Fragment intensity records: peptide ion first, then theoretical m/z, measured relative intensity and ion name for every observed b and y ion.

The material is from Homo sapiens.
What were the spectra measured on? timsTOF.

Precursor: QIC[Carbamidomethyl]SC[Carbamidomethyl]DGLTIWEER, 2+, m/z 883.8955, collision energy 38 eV
242.150 67 b2+
402.181 57 b3+
433.204 100 y3+
489.213 30 b4+
619.283 54 y4+
732.367 84 y5+
833.415 66 y6+
934.376 49 b8+
946.499 22 y7+
1003.521 36 y8+
1118.548 38 y9+
1148.507 32 b10+
1278.578 36 y10+
1334.587 22 b11+
1525.641 71 y12+

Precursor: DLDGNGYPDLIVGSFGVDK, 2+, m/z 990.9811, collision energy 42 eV
262.140 43 y2+
344.145 18 b3+
361.208 32 y3+
401.167 32 b4+
418.230 37 y4+
515.210 64 b5+
565.298 40 y5+
572.231 13 b6+
652.330 44 y6+
709.352 89 y7+
735.294 73 b7+
808.420 100 y8+
921.504 32 y9+
1060.458 17 b10+
1149.615 18 y11+
1173.542 55 b11+
1246.668 81 y12+
1272.611 16 b12+
1416.664 13 b14+
1466.753 11 y14+

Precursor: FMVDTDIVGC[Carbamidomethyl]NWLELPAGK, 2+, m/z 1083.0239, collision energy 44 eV
275.171 24 y3+
279.116 76 b2+
372.224 100 y4+
378.185 21 b3+
485.308 50 y5+
493.212 34 b4+
594.259 19 b5+
614.351 27 y6+
709.286 22 b6+
727.435 46 y7+
822.370 32 b7+
913.514 13 y8+
921.439 25 b8+
978.460 13 b9+
1027.557 24 y9+
1138.491 12 b10+
1187.588 24 y10+
1244.609 34 y11+
1343.678 18 y12+
1438.613 27 b12+
1456.762 13 y13+
1551.697 12 b13+
1680.740 10 b14+

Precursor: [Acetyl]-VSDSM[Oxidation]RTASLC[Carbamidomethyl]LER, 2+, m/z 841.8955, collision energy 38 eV
344.145 96 b3+
431.177 100 b4+
690.360 77 y5+
848.429 31 y7+
1252.614 68 y10+
1339.646 82 y11+

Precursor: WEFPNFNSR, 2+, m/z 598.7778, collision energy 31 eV
262.151 21 y2+
316.129 17 b2+
376.194 15 y3+
463.198 16 b3+
523.262 8 y4+
637.305 22 y5+
734.358 100 y6+
881.426 70 y7+
1010.469 23 y8+

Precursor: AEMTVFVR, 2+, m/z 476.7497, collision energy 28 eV
274.187 9 y2+
332.127 9 b3+
421.256 21 y3+
433.175 10 b4+
520.324 23 y4+
621.372 100 y5+
752.412 33 y6+
881.455 9 y7+

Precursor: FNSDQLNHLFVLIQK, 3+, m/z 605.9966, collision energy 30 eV
262.119 40 b2+
275.171 37 y2+
374.242 39 y6++
388.255 62 y3+
464.178 29 b4+
478.715 56 b8++
501.340 100 y4+
535.257 41 b9++
556.335 51 y9++
600.408 20 y5+
612.877 47 y10++
658.325 63 b11++
676.906 53 y11++
714.867 57 b12++
734.420 54 y12++
747.476 38 y6+
777.936 90 y13++
834.957 52 y14++
835.438 43 b14++
860.560 19 y7+
997.619 30 y8+

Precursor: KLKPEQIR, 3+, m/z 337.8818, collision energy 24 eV
288.203 36 y2+
298.692 15 b5++
321.682 19 y5++
385.730 11 y6++
416.262 24 y3+
419.263 21 b7++
545.304 19 y4+
642.357 100 y5+
770.452 19 y6+

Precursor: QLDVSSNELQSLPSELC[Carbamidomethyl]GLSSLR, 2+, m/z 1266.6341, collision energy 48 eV
456.245 53 b4+
462.267 63 y4+
543.277 100 b5+
632.373 91 y6+
744.352 45 b7+
792.403 34 y7+
873.395 37 b8+
905.487 66 y8+
986.479 98 b9+
1114.537 100 b10+
1201.570 48 b11+
1218.615 92 y11+
1314.654 53 b12+
1331.699 53 y12+
1418.731 31 y13+

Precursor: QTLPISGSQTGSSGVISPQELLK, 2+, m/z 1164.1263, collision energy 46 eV
553.334 96 b5+
727.435 80 y6+
814.467 73 y7+
927.551 31 y8+
1157.580 31 b12+
1170.673 98 y11+
1257.705 45 y12+
1415.774 100 y14+
1513.786 32 b16+

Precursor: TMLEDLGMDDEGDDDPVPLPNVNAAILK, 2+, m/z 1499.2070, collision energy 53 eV
373.281 84 y3+
515.355 78 y5+
629.398 64 y6+
728.466 100 y7+
760.355 35 b7+
842.509 36 y8+
891.395 30 b8+
939.562 95 y9+
1149.699 34 y11+
1307.513 45 b12+
1345.820 38 y13+

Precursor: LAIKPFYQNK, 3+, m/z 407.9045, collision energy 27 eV
261.156 58 y2+
350.177 33 y5++
389.214 31 y3+
462.751 66 y7++
552.278 40 y4+
554.811 52 y9++
670.429 28 b6+
699.346 52 y5+
796.399 100 y6+
924.494 45 y7+